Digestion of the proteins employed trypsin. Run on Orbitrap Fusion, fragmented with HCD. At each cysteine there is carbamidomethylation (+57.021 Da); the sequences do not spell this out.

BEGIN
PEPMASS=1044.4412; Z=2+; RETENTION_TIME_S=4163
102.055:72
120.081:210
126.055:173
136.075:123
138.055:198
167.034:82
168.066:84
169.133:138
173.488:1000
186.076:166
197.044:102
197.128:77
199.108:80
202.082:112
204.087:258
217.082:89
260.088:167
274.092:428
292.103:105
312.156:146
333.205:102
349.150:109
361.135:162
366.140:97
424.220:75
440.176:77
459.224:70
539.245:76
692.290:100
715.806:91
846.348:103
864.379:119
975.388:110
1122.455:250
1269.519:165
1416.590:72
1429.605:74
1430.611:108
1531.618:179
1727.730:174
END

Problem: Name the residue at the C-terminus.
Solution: Lysine (K)

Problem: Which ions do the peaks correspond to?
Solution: y8 (1122.455) | imm(F) (120.081) | y11 (1531.618) | y13 (1727.730) | b3 (260.088) | y9 (1269.519) | b4 (361.135) | PVD internal (312.156) | imm(Y) (136.075) | y13²⁺ (864.379) | y7 (975.388) | y6 (846.348) | b5-H2O (440.176) | y4 (539.245) | y3 (424.220) | imm(E) (102.055) | y10 (1416.590) | PVDF internal (459.224)

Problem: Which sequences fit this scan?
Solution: SGDTPVDFFFEFCDYNK
Certainty: 99%

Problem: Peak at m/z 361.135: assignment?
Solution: m/z 361.135 corresponds to b4, i.e. the first 4 residues (SGDT), charge 1+.

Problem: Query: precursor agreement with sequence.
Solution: Theoretical m/z 1044.4382; mass error +2.9 ppm.

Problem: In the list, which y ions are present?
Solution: y3, y4, y6, y7, y8, y9, y10, y11 and y13.

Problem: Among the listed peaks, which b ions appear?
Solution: b3 and b4.